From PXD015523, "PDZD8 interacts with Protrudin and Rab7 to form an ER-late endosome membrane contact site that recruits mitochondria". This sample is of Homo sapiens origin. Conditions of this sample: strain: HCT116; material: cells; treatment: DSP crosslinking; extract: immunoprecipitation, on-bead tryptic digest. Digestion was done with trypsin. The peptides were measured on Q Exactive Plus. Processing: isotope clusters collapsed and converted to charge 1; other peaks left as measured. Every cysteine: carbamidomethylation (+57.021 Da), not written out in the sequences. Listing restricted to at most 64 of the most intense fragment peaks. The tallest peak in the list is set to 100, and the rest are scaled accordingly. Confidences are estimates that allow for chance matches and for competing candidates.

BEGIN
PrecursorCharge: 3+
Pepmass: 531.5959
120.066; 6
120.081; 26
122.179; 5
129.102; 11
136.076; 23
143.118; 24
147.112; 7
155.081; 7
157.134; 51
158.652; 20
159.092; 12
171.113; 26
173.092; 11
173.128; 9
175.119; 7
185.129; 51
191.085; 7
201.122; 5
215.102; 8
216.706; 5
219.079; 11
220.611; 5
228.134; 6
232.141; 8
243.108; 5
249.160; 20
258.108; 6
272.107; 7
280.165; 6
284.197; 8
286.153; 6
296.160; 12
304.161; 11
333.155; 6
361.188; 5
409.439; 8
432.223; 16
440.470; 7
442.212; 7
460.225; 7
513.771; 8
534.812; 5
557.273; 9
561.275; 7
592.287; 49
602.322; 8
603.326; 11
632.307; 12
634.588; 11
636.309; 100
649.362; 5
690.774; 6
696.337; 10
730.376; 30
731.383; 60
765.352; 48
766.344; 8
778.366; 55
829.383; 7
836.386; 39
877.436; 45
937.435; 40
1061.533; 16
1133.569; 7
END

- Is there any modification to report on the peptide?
  No.

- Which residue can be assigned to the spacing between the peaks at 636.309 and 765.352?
  Gap: 129.043 | Match: glutamate (E) | Residue mass: 129.043

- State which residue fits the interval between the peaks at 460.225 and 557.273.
  For a gap of 97.048, the match is proline (P), with residue mass 97.053.

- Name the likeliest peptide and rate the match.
  VASMAPVTAEGFQER [99%]

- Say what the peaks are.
  y5 = 636.309 | y6 = 765.352 | y8 = 937.435 | y7 = 836.386 | b2 = 171.113 | immonium F = 120.081 | a2 = 143.118 | y3 = 432.223 | y2 = 304.161 | b6 = 557.273 | y10 = 1133.569 | y1 = 175.119 | b5 = 460.225 | y4-H2O = 561.275 | b5-H2O = 442.212 | y2-H2O = 286.153 | AEG internal = 258.108 | GFQ internal = 333.155

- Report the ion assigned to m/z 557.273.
  The peak at m/z 557.273 is assigned to b6, which represents the first 6 residues (VASMAP), charge 1+.

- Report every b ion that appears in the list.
  b2, b5 and b6.

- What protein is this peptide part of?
  Cytoplasmic 60S subunit biogenesis factor ZNF622 (ZNF622, Q969S3), residues 36 to 50.